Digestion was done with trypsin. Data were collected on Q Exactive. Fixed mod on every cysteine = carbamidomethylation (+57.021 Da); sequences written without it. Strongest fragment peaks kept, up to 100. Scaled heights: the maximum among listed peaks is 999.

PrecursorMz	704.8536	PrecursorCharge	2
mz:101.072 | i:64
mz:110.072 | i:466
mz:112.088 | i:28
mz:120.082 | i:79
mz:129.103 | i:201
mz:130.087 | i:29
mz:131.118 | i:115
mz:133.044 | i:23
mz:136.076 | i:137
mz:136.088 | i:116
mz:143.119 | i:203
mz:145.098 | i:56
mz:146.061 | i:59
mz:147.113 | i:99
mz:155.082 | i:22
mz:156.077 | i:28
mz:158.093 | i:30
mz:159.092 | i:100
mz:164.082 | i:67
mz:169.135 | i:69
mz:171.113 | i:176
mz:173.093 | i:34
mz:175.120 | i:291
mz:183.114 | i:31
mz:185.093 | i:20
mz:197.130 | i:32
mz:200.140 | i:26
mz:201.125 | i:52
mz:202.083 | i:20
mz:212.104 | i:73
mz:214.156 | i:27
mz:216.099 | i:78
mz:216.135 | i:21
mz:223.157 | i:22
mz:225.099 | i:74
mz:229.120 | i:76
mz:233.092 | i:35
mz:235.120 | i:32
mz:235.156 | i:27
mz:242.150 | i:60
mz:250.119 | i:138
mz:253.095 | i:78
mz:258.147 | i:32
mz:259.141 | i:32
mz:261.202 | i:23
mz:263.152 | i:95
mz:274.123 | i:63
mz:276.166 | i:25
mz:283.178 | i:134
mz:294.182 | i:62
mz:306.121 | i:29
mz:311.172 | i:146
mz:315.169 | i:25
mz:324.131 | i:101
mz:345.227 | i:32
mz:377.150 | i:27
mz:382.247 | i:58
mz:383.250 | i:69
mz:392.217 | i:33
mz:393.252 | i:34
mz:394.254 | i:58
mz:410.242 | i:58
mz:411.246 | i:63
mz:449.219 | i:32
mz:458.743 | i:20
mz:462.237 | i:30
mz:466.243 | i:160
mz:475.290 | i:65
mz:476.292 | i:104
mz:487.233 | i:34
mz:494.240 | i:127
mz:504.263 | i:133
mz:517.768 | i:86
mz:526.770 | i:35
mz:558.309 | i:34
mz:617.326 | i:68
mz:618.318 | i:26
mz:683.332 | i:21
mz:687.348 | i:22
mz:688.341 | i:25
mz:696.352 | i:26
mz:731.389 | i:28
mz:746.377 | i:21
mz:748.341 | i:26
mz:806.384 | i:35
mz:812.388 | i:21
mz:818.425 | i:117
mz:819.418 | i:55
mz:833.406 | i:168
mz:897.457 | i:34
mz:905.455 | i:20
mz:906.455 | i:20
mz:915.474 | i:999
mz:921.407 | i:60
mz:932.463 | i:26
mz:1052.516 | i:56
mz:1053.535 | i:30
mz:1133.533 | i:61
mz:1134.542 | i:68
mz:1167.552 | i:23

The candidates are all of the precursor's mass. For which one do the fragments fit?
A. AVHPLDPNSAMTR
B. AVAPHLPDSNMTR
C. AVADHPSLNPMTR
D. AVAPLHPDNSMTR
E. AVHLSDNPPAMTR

Candidate C: AVADHPSLNPMTR.

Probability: 99%
Interpreted peaks: y(1) = 175.12, y(2) = 276.17, y(4) = 504.26, y(6) = 731.39, y(7) = 818.43, y(8) = 915.47, y(9) = 1052.52, y(9) 2+ = 526.77, y(10) = 1167.55, b(2) = 171.11, b(3) = 242.15, b(5) = 494.24, b(9) = 905.46, b(11) = 1133.53, y(1)-NH3 = 158.09, y(2)-NH3 = 259.14, y(4)-NH3 = 487.23, y(8)-H2O = 897.46, y(9)-H2O 2+ = 517.77, a(2) = 143.12, a(3) = 214.16, a(5) = 466.24, p-NH3 2+ = 696.35, int. SL-H2O = 183.11, int. PS = 185.09, int. SL = 201.13, int. NP = 212.10, int. DH-CO = 225.10, int. HP = 235.12, int. DH = 253.10, int. SLN = 315.17, int. ADH = 324.13, Imm-H = 110.07, Imm-R-NH3 = 112.09, b(9) M+1 = 906.46, b(11) M+1 = 1134.54